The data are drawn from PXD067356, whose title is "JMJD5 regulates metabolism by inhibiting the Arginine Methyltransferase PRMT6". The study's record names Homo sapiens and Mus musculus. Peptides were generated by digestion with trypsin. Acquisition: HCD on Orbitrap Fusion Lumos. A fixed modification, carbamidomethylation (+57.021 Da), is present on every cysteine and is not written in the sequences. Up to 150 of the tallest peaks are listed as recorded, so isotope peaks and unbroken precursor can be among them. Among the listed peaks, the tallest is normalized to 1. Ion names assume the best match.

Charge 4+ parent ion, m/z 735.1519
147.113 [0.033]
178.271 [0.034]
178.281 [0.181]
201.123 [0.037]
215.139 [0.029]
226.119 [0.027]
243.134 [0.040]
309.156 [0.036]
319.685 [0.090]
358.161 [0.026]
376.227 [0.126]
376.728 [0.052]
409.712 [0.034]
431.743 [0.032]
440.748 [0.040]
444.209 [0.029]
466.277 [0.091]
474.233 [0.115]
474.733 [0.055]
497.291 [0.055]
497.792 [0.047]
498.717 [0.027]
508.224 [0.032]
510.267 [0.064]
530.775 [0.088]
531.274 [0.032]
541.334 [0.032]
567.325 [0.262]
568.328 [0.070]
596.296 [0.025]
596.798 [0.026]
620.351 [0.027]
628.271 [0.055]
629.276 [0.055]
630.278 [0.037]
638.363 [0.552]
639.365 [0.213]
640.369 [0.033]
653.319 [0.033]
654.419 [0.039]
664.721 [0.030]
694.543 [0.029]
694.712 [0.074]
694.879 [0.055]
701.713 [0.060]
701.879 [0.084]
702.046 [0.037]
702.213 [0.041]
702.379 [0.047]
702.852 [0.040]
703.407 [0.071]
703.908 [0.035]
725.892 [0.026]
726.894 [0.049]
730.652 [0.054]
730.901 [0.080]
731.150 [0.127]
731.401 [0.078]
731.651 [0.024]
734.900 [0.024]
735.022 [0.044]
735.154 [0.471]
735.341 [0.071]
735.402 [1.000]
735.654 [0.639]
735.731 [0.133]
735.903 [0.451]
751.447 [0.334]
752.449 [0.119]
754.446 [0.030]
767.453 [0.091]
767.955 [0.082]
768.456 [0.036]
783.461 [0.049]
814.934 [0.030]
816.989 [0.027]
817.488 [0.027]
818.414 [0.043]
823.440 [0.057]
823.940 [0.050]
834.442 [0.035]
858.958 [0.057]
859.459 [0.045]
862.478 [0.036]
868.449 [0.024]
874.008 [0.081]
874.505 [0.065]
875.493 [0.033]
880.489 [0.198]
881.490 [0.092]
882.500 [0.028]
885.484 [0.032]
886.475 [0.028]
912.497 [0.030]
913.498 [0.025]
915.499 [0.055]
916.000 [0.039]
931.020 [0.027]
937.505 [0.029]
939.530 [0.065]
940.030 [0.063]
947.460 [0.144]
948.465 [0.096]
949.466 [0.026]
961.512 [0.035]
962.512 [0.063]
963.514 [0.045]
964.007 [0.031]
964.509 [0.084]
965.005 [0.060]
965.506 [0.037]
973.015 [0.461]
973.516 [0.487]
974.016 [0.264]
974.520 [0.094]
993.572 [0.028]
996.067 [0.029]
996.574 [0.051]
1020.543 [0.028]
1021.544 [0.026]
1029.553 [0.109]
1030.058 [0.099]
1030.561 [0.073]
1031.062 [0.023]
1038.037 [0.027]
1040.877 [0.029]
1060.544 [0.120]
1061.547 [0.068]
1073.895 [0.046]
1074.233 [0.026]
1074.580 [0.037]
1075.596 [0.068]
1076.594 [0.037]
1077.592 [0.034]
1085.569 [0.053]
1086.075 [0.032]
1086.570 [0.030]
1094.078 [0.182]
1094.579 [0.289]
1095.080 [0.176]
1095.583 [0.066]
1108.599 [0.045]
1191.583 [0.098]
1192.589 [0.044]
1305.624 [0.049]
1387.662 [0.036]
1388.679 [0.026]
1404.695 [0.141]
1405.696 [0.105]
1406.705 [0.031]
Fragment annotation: 147.113 -> y1, 215.139 -> internal-EL-28, 243.134 -> internal-EL, 319.685 -> y5^2, 358.161 -> internal-DIE, 376.227 -> y6^2, 376.728 -> y6^2+i, 409.712 -> b6^2, 431.743 -> y7-18^2, 440.748 -> y7^2, 466.277 -> y3, 474.233 -> b7^2, 474.733 -> b7^2+i, 497.291 -> y8^2, 497.792 -> y8^2+i, 510.267 -> b4-17, 530.775 -> b8^2, 531.274 -> b8^2+i, 567.325 -> y4, 568.328 -> y4+i, 596.296 -> b9^2, 596.798 -> b9^2+i, 620.351 -> y5-18, 638.363 -> y5, 639.365 -> y5+i, 640.369 -> y5+2i, 653.319 -> b10^2, 702.852 -> b11^2, 703.407 -> y12^2, 703.908 -> y12^2+i, 730.652 -> precursor-18^4, 730.901 -> precursor-17^4, 731.150 -> precursor-17^4+i, 731.401 -> precursor-17^4+2i, 731.651 -> precursor-17^4+3i, 735.154 -> precursor^4, 735.402 -> precursor^4+i, 735.654 -> precursor^4+2i, 735.903 -> precursor^4+3i, 751.447 -> y6, 752.449 -> y6+i, 767.453 -> y13^2, 767.955 -> y13^2+i, 768.456 -> y13^2+2i, 814.934 -> b13-17^2, 816.989 -> y14^2, 817.488 -> y14^2+i, 818.414 -> b6, 823.440 -> b13^2, 823.940 -> b13^2+i, 858.958 -> b14^2, 859.459 -> b14^2+i, 862.478 -> y7-18, 874.008 -> y15^2, 874.505 -> y15^2+i, 880.489 -> y7, 881.490 -> y7+i, 882.500 -> y7+2i, 915.499 -> b15^2, 916.000 -> b15^2+i, 931.020 -> y16-17^2, 939.530 -> y16^2, 940.030 -> y16^2+i, 947.460 -> b7, 948.465 -> b7+i, 949.466 -> b7+2i, 964.509 -> b16-17^2, 965.005 -> b16-17^2+i, 965.506 -> b16-17^2+2i, 973.015 -> b16^2, 973.516 -> b16^2+i, 974.016 -> b16^2+2i, 974.520 -> b16^2+3i, 993.572 -> y8, 996.067 -> y17^2, 996.574 -> y17^2+i, 1020.543 -> b17-18^2, 1029.553 -> b17^2, 1030.058 -> b17^2+i, 1030.561 -> b17^2+2i, 1031.062 -> b17^2+3i, 1060.544 -> b8, 1061.547 -> b8+i, 1085.569 -> b18-17^2, 1086.075 -> b18-17^2+i, 1086.570 -> b18-17^2+2i, 1094.078 -> b18^2, 1094.579 -> b18^2+i, 1095.080 -> b18^2+2i, 1095.583 -> b18^2+3i, 1108.599 -> y9, 1191.583 -> b9, 1192.589 -> b9+i, 1305.624 -> b10, 1387.662 -> b11-17, 1404.695 -> b11, 1405.696 -> b11+i, 1406.705 -> b11+2i
Putative IDs:
- QLREYQELMNVKLALDIEIATYRK, probability 0.99
PTMs: none
Calculated mass: 2936.5794 Da
Precursor error: -0.3 ppm
Explained intensity: 83%
Bonds covered: 17 of 23